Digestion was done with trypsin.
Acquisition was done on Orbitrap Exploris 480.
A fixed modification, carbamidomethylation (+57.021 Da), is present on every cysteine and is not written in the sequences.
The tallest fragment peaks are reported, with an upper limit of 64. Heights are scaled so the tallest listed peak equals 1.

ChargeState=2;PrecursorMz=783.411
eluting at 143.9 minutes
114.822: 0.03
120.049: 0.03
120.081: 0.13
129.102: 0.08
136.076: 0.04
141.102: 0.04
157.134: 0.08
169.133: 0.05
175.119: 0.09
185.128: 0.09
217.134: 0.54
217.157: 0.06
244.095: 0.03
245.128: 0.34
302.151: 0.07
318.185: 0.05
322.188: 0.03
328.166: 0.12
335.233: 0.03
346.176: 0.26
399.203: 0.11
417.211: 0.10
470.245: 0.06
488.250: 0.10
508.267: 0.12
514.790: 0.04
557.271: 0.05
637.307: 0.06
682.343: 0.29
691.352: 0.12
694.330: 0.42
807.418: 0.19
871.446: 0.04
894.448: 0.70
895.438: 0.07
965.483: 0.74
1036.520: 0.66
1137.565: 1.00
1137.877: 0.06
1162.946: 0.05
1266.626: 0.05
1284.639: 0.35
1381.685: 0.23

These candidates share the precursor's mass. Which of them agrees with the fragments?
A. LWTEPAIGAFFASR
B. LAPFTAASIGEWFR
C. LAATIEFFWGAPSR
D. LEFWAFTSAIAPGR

B
Compare the matched b and y ions: 2 for A, 14 for B, 4 for C and 2 for D.

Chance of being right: 99%
Annotated peaks: 120.081 (F immonium), 157.134 (a2+), 175.119 (y1+), 185.128 (b2+), 217.134 (int PF-CO), 245.128 (int PF), 322.188 (y2+), 328.166 (int PFT-H2O), 346.176 (int PFT), 417.211 (int APFT), 488.250 (int PFTAA), 508.267 (y3+), 637.307 (y4+), 682.343 (y12-H2O++), 691.352 (y12++), 694.330 (y5+), 807.418 (y6+), 894.448 (y7+), 965.483 (y8+), 1036.520 (y9+), 1137.565 (y10+), 1266.626 (y11-H2O+), 1284.639 (y11+), 1381.685 (y12+)